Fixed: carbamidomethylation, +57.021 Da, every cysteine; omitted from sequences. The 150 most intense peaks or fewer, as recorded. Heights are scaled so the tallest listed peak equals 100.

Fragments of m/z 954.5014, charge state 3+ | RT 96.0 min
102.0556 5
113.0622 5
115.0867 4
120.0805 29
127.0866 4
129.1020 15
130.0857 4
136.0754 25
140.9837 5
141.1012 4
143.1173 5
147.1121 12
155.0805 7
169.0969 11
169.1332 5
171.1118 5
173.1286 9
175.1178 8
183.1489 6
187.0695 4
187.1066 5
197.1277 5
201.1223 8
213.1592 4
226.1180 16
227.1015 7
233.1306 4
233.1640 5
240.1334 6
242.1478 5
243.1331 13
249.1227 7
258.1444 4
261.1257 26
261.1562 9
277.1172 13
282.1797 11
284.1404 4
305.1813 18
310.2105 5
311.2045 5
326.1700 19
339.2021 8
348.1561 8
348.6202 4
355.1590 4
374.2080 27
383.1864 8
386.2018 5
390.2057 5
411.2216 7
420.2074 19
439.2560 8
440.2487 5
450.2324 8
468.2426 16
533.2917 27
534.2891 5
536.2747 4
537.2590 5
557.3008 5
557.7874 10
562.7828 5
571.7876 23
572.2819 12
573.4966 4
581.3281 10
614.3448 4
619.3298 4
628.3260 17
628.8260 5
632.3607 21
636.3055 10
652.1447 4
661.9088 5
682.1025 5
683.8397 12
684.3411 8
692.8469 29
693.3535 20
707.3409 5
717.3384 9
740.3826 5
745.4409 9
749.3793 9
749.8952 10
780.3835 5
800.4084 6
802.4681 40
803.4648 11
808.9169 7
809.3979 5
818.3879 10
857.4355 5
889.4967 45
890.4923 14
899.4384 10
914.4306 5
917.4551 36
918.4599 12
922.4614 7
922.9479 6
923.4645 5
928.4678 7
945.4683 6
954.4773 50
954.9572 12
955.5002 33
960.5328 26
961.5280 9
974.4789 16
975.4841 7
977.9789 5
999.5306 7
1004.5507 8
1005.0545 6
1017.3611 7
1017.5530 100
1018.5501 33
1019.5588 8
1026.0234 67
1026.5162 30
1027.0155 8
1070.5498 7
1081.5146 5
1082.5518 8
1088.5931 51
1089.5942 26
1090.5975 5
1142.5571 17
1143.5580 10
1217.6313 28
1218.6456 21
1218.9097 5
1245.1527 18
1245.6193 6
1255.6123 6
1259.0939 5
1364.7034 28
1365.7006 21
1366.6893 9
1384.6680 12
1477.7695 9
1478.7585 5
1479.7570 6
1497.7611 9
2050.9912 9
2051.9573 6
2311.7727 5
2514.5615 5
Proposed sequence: LSGSKDETVGPALELFEAGASGLVLDGTK, 0.99
Modifications: none
Molecular formula: C125H205N31O45
Precursor error: +4.1 ppm
Precursor neutral mass: 2860.482 Da
Stretches of unproven order: L1-S2, S4-E7, G27-T28
Fragment annotation:
1017.5530,y11
1088.5931,y12
889.4967,y9
802.4681,y8
917.4551,b9
1018.5501,y11 13C
120.0805,immonium F
692.8469,b14^2
1364.7034,y14
1217.6313,y13
533.2917,y5
1089.5942,y12 13C
960.5328,y10
571.7876,b12^2
632.3607,y6
1365.7006,y14 13C
693.3535,b14^2 13C
420.2074,y4
305.1813,y3
1142.5571,b12
628.3260,b13^2
226.1180,int GPA
974.4789,b10
129.1020,y1-18
890.4923,y9 13C
277.1172,int FE
243.1331,int LE
683.8397,b14-18^2
147.1121,y1
918.4599,b9 13C
169.0969,int PA
282.1797,int PAL
803.4648,y8 13C
818.3879,b8
899.4384,b9-18
1143.5580,b12 13C
961.5280,y10 13C
173.1286,a2
1497.7611,b15
1477.7695,y15
749.3793,b15^2
717.3384,b7
745.4409,y7
339.2021,int GPAL
201.1223,b2
450.2324,b9-18^2
348.1561,int FEA
684.3411,b14-18^2 13C
1019.5588,y11 13C2
975.4841,b10 13C
249.1227,int FE-28
155.0805,int GP
999.5306,y11-18
411.2216,int PALE
1479.7570,b15-18
240.1334,b3-18
171.1118,int GL
1090.5975,y12 13C2
102.0556,immonium E
143.1173,int GL-28
977.9789,b20-18^2
628.8260,b13^2 13C
740.3826,b15-18^2
562.7828,b12-18^2
130.0857,y1-17
258.1444,b3
213.1592,int LV
536.2747,b11^2
614.3448,y6-18
619.3298,b13-18^2
141.1012,int PA-28
127.0866,int GP-28

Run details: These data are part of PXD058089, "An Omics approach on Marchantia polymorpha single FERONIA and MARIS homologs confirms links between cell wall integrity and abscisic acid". Source organism: Marchantia polymorpha. Conditions of this sample: run type: fraction series; material: thallus with rhizoids; pooled conditions: Tak-1, Tak-2, Mpfer-1, Mpmri-1; extract: strong cation exchange fractionation; fraction: SCX fraction 8. Protein digestion was performed with trypsin. Spectra were acquired by HCD fragmentation; the instrument was Q Exactive Plus.